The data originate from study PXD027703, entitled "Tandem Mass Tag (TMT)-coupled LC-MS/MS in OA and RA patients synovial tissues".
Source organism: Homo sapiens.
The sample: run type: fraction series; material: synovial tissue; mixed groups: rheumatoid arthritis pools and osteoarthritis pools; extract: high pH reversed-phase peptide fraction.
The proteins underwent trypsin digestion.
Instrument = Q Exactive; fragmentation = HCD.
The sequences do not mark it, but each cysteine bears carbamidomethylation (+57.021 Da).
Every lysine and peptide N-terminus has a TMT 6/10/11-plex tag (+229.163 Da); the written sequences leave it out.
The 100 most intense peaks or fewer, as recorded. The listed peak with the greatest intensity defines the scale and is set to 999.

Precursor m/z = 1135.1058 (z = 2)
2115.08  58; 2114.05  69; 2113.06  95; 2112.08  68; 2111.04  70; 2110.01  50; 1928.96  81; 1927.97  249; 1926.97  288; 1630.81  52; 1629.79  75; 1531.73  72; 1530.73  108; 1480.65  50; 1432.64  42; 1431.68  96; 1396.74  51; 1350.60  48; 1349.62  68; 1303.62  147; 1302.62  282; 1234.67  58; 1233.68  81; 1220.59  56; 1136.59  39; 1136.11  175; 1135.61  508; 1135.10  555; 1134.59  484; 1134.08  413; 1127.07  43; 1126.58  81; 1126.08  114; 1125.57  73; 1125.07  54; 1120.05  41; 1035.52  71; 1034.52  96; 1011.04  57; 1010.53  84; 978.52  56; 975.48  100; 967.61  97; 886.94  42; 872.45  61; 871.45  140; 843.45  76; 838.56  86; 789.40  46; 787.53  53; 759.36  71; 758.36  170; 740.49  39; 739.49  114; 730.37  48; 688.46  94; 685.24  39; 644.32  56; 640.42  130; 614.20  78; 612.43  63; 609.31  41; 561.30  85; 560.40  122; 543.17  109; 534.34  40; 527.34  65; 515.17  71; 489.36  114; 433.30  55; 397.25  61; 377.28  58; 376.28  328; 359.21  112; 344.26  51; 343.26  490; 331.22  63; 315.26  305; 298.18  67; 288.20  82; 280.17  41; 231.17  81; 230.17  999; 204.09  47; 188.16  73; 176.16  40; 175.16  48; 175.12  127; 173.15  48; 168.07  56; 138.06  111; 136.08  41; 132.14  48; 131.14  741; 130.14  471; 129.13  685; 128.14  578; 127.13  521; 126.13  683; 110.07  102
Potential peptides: {"LPSIVVEPTEGEVESGELR": "90%"}
PTMs: only the fixed ones; Chemical formula: C96[13C]4H166N23[15N]O35; Calculated mass: 2268.2052 Da; Precursor mass error: -3.6 ppm; Matched intensity: 56%; Bonds covered: 11 of 18; Organism: Homo sapiens; Observed mass: 2268.197 Da; Order not fixed by the main ion series: P2-S3, P8-E10, G11-E12, V13-E14, S15-E17
Annotated peaks: reporter (126.13) | reporter (127.13) | reporter (128.14) | reporter (129.13) | reporter (130.14) | reporter (131.14) | reporter 13C (132.14) | y1 (175.12) | whole tag (230.17) | whole tag 13C (231.17) | int PSI-H2O (280.17) | y2 (288.20) | int PSI (298.18) | a1 (315.26) | b1 (343.26) | b1 13C (344.26) | int PSIV (397.25) | b3 (527.34) | y5 (561.30) | a4 (612.43) | b4 (640.42) | b5 (739.49) | y7 (789.40) | b6 (838.56) | b7 (967.61) | y9 (975.48) | y12 (1302.62) | y12 13C (1303.62) | y13 (1431.68) | y14 (1530.73) | y14 13C (1531.73) | y15 (1629.79) | y18 (1926.97) | y18 13C (1927.97) | y18 13C2 (1928.96)